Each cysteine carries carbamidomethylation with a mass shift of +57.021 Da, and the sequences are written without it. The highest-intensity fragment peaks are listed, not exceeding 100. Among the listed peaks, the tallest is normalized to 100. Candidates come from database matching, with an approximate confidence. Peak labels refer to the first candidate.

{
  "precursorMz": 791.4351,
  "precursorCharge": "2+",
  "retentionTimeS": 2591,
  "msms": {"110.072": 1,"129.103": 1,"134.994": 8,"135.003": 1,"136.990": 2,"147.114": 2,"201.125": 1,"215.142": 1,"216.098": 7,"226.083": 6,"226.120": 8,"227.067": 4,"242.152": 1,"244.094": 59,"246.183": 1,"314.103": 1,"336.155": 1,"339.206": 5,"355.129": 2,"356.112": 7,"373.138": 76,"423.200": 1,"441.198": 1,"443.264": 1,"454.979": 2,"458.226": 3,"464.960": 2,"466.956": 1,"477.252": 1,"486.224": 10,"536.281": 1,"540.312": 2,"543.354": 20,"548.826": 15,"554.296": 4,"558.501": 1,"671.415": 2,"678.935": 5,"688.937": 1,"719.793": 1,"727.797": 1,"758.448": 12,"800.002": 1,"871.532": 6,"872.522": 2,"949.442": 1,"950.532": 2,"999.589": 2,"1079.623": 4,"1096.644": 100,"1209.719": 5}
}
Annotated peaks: y1 at 147.114 | y2 at 246.183 | y5 at 543.354 | y6 at 671.415 | y7 at 758.448 | y8 at 871.532 | y9 at 999.589 | y10 at 1096.644 | y10²⁺ at 548.826 | y11 at 1209.719 | b2 at 244.094 | b3 at 373.138 | b4 at 486.224 | y1-H2O at 129.103 | y10-NH3 at 1079.623 | y10-NH3²⁺ at 540.312 | b2-H2O at 226.083 | b2-NH3 at 227.067 | b3-H2O at 355.129 | b3-NH3 at 356.112 | a2 at 216.098 | a4 at 458.226 | internal IS at 201.125 | internal PQ at 226.120 | internal QI at 242.152 | internal IPQ at 339.206 | internal PQISQ at 554.296
Leading candidate: NEEIPQISQPSIVK
Match probability: 99%
Mods: none; Chemical formula: C69H116N18O24; Calculated monoisotopic mass: 1580.8410 Da; Precursor error: +9.3 ppm; Explained intensity: 89%; Protein: PiggyBac transposable element-derived protein 1 (PGBD1, Q96JS3); Protein positions: 717-730; Species: Homo sapiens; Observed mass: 1580.856 Da

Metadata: The sample derives from Homo sapiens. Ions fragmented via HCD.